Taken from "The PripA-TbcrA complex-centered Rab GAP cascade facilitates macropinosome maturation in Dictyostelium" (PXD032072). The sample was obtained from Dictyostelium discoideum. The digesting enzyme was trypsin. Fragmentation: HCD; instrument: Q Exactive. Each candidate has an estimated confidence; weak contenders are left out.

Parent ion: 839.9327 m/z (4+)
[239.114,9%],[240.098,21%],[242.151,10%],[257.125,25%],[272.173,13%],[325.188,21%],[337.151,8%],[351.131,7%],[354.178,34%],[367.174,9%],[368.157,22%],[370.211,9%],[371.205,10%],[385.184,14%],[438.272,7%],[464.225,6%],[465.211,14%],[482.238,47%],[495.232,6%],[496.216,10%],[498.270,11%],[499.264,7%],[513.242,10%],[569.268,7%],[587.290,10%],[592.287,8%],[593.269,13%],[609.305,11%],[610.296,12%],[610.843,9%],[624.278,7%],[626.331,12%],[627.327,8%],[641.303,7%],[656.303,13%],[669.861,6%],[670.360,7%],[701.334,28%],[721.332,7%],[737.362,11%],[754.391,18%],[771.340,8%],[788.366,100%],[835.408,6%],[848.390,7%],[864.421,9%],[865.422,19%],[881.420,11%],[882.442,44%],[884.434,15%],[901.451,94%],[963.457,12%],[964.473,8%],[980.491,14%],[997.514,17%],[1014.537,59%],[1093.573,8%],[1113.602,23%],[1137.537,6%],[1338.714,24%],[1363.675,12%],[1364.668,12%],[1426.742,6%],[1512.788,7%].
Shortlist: {"LQQQQQQPQQQPQQQSSPQVIISNNNSPR": 0.99}
Modified residues: none
Theoretical neutral mass: 3355.6617 Da
Explained intensity: 73%
Bonds covered: 16 of 28
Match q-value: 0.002
Neutral mass: 3355.702 Da
Specificity: one end was not made by the enzyme
Order not shown by the fragments: L1-Q2, P8-Q11, P12-Q15, P18-Q19, N25-S27, P28-R29
Explained peaks: 242.151: b2, 257.125: int. QQ, 272.173: y2, 325.188: int. PQV, 354.178: int. QQP, 370.211: b3, 385.184: int. QQQ, 438.272: int. PQVI, 482.238: int. QQQP, 498.270: b4, 499.264: y9-NH3^2, 513.242: int. QQQQ, 569.268: int. PQQQS, 587.290: y5, 609.305: b5-NH3, 626.331: b5, 656.303: int. PQQQSS, 669.861: y12^2, 670.360: y12^2 M+1, 701.334: y6, 737.362: b6-NH3, 754.391: b6, 771.340: y7-NH3, 788.366: y7, 865.422: b7-NH3, 882.442: b7, 884.434: y8-NH3, 901.451: y8, 997.514: y18^2, 1014.537: y9, 1113.602: y10, 1338.714: y12, 1363.675: b11, 1364.668: b11 M+1, 1512.788: y14